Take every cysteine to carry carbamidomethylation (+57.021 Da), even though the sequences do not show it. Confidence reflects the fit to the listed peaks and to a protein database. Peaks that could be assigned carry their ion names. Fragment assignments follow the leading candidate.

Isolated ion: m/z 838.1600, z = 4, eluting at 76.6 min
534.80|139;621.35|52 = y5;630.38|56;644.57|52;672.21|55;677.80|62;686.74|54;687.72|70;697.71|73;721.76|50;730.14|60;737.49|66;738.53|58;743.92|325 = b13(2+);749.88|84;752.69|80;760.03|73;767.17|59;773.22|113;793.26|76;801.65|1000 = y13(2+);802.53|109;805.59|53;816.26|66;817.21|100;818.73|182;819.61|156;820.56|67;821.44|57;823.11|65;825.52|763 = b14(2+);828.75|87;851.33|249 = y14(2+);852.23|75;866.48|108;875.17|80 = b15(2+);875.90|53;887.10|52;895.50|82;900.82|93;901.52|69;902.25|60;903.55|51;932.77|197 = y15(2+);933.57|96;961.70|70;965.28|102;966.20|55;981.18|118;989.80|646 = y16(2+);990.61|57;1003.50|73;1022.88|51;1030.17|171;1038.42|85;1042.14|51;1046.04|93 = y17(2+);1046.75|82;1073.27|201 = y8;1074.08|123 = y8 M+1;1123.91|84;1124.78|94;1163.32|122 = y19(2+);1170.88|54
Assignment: LHTALSELCFSINYVPNM(ox)AVWEHTFTPR
ID confidence: strong
PTMs: oxidation on M18
Elemental formula: C152H225N39O43S2
Mass error: +1.5 ppm
Backbone bonds with an ion: 8 of 27
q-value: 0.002
From protein: Nck-associated protein 1 (Nckap1, P28660)
Neutral mass: 3348.611 Da
Residues the ladder does not order: L1-C9, F10-S11, P16-V20, W21-H23, T24-R28

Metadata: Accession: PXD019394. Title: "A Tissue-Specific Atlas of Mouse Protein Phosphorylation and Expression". The sample was obtained from Mus musculus. Experimental condition: run type: fraction series; material: brain; extract: whole proteome, in-gel tryptic digest; fraction: 4. The peptides come from proteins digested with trypsin. Acquisition: CID on LTQ Orbitrap. Fragment tolerance: 0.5 m/z.